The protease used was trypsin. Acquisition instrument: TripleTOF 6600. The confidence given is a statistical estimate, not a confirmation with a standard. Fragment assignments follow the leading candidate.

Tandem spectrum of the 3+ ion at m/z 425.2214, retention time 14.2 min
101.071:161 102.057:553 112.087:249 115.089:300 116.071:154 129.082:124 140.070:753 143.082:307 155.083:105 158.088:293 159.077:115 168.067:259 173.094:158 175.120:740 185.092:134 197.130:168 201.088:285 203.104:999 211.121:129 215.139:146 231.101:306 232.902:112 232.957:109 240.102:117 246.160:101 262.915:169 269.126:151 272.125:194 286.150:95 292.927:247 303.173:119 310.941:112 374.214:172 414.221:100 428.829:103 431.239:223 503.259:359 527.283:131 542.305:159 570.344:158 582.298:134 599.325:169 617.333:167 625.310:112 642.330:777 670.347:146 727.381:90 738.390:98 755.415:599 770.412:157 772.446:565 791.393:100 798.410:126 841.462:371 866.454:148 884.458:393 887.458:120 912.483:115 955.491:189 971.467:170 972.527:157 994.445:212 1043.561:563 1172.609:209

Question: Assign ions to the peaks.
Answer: imm(Q) = 101.071, imm(E) = 102.057, imm(R-NH3) = 112.087, int. AA-CO = 115.089, int. AA = 143.082, int. EA-CO = 173.094, y1 = 175.120, int. EA = 201.088, a2 = 203.104, b2 = 231.101, y2 = 246.160, int. EAA = 272.125, int. RE = 286.150, y3 = 374.214, y4 = 503.259, y5-NH3 = 642.330, y6-NH3 = 755.415, y6 = 772.446, y7-NH3 = 884.458, y8-NH3 = 955.491, y8 = 972.527, y9 = 1043.561, y10 = 1172.609

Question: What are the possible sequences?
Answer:
  TEAAEIREQAR (0.99)